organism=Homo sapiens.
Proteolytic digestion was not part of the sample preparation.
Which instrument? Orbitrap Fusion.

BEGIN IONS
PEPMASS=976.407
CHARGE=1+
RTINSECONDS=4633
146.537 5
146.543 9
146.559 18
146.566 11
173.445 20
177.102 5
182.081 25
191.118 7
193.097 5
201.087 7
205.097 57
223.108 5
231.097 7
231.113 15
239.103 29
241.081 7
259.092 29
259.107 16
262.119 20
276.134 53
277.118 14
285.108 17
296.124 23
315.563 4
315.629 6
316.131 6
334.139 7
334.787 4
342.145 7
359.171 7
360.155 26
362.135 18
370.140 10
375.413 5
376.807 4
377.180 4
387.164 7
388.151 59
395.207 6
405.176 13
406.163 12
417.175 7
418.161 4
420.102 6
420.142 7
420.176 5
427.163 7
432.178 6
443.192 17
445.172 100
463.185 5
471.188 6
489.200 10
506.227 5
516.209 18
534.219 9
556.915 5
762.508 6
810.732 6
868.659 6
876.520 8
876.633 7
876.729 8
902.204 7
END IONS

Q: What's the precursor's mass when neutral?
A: 975.400 Da, found by subtracting 1.00728 from the m/z and multiplying the difference by 1.

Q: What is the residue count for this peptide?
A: It has 9 residues.

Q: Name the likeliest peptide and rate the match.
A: EEFGAFGGY 99%

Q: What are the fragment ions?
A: y1 (182.081); y2 (239.103); y3 (296.124); y4 (443.192); b2 (259.092); b3 (406.163); b4 (463.185); b5 (534.219); b4-H2O (445.172); b5-H2O (516.209); a2 (231.097); a5 (506.227); int(FGG) (262.119); int(FGA) (276.134); int(EFG-H2O) (316.131); int(EFG) (334.139); int(EFGA) (405.176)

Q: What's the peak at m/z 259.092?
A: m/z 259.092 is assigned as b2, that is, the first 2 residues (EE), charge 1+.

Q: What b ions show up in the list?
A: b2, b3, b4 and b5.

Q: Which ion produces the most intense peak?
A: The annotation at m/z 445.172 is b4-H2O, which stands for the first 4 residues (EEFG), charge 1+ after loss of water.

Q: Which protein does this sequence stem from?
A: Melanoma-associated antigen D4 (MAGED4, Q96JG8), residues 37 to 45.